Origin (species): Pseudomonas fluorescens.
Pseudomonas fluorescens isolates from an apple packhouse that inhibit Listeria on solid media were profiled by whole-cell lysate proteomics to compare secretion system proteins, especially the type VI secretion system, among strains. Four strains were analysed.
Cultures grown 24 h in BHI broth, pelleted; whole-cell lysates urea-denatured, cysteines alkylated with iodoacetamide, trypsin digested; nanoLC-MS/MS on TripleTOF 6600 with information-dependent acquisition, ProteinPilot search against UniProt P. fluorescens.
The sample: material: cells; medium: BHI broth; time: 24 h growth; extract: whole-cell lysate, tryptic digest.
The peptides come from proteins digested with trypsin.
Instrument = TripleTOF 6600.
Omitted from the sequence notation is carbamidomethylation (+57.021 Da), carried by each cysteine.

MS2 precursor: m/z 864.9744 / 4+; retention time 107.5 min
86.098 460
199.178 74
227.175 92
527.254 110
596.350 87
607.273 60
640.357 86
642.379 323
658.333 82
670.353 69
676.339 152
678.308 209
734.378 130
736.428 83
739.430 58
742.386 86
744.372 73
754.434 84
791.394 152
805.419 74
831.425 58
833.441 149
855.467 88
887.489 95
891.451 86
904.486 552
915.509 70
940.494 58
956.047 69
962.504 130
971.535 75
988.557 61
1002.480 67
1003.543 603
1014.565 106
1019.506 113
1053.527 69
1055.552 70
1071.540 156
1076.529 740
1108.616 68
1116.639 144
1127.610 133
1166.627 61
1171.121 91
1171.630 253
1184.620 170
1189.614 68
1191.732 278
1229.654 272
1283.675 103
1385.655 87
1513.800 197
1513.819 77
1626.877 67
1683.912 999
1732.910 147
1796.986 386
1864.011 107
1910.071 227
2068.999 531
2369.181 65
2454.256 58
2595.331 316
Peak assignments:
- y17, 1683.91
- b10, 1003.54
- b9, 904.49
- immonium L/I, 86.10
- y18, 1796.99
- y12, 1229.65
- y19, 1910.07
- y15, 1513.80
- y6, 676.34
- b8, 833.44
- b11, 1116.64
- y23++, 1127.61
- b7, 734.38
- y9, 962.50
- b18++, 887.49
- int. IL, 227.18
- y24++, 1171.12
- y8, 891.45
- y6-H2O, 658.33
- y16-NH3++, 805.42
- int. IL-CO, 199.18
- y16, 1626.88
Sequence: YTGKGNLVAVISDGTAILGLGNLGPLASKPVM(+15.99)EGK 0.90
Molecular formula: C153H258N40O48S; Calculated mass: 3455.8698 Da; Error: -0.4 ppm; Share of listed intensity explained: 48%; Measured neutral mass: 3455.868 Da